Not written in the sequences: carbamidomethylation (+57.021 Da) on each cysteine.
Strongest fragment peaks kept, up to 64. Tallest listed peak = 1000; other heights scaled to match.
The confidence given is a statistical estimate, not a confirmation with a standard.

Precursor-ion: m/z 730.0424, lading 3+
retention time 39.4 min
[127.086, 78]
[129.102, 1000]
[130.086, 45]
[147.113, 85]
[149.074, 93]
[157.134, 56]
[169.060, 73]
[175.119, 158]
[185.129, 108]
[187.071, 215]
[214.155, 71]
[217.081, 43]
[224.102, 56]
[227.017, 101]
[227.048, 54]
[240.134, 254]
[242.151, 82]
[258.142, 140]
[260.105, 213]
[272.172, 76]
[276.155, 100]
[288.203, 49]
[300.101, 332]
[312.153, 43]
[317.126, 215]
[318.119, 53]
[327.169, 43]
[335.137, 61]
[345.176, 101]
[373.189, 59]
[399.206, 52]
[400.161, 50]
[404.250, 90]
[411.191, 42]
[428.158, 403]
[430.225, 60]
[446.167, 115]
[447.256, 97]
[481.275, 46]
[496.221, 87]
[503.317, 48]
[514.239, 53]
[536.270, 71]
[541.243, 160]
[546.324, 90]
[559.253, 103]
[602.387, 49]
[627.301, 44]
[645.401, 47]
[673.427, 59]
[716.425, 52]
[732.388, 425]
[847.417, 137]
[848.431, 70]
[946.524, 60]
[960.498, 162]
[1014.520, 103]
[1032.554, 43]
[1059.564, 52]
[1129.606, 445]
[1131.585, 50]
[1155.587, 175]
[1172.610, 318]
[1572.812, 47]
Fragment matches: 147.113 is y1 | 276.155 is y2 | 404.250 is y3 | 503.317 is y4 | 602.387 is y5 | 673.427 is y6 | 1032.554 is y9 | 1129.606 is y10 | 187.071 is b2 | 446.167 is b4 | 559.253 is b5 | 129.102 is y1-18 | 130.086 is y1-17 | 258.142 is y2-18 | 169.060 is b2-18 | 300.101 is b3-18 | 428.158 is b4-18 | 541.243 is b5-18 | 317.126 is internal GMQ | 373.189 is internal MQL | 627.301 is internal PETEAV
Best match: EGMQLISEK[Carbamyl]PETEAVVKEK, probability 45%; else EGMQLISEKPETEAVVK[Carbamyl]EK, probability 25%; else other, probability 30%
The fragments leave the site open.
Precursor neutral mass: 2187.105 Da

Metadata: Origin (species): Homo sapiens. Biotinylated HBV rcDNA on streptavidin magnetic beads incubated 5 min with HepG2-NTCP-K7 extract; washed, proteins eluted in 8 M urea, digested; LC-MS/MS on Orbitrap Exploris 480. The sample: strain: HepG2-NTCP-K7; material: cell extract; time: 5 min; extract: streptavidin bead pull-down, urea elution. The digest was prepared with trypsin. Instrument and fragmentation method: Orbitrap Exploris 480, HCD.